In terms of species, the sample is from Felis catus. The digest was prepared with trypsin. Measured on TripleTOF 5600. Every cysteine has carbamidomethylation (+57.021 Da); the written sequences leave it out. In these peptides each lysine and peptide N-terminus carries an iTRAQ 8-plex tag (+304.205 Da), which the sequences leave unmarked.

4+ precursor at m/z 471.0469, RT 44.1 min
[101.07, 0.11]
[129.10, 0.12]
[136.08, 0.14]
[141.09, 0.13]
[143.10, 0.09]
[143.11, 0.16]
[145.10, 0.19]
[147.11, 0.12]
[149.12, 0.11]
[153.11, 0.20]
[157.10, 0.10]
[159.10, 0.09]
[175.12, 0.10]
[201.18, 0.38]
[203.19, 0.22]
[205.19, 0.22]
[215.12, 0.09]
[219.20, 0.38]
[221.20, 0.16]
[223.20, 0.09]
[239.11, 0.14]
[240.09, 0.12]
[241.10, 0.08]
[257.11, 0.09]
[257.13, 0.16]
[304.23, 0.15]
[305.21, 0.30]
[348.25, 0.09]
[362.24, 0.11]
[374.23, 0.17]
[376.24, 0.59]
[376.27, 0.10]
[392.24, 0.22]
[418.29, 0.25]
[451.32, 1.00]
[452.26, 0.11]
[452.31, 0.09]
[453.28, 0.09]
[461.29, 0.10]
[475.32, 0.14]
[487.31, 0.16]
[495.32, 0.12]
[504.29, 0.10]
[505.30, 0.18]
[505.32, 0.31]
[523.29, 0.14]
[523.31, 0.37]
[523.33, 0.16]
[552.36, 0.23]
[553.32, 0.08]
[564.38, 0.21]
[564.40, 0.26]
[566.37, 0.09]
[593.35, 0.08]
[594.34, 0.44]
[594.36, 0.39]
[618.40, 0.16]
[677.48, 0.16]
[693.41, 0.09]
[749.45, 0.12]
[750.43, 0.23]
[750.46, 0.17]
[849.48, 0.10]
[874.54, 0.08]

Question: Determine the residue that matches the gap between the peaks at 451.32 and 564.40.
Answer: The difference is 113.08, which corresponds to leucine or isoleucine (L/I), residue mass 113.08.

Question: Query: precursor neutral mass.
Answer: Taking the proton mass 1.00728 off the m/z and then multiplying by 4 gives 1880.158 Da.

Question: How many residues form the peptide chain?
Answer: Peptide length = 12 residues.

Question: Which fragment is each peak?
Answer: y1 (451.32) | b1 (376.24) | b3 (594.36) | b2 (523.31) | tag ion (305.21) | y2 (564.40) | b5 (750.43) | b2-H2O (505.30) | y3 (677.48) | a2 (495.32) | y7(2+) (566.37) | b4 (693.41) | a1 (348.25)

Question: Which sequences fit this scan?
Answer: AFAVGVQQVLLK, probability 99%

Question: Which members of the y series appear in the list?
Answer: y1, y2, y3 and y7.

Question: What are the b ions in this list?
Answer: b1, b2, b3, b4 and b5.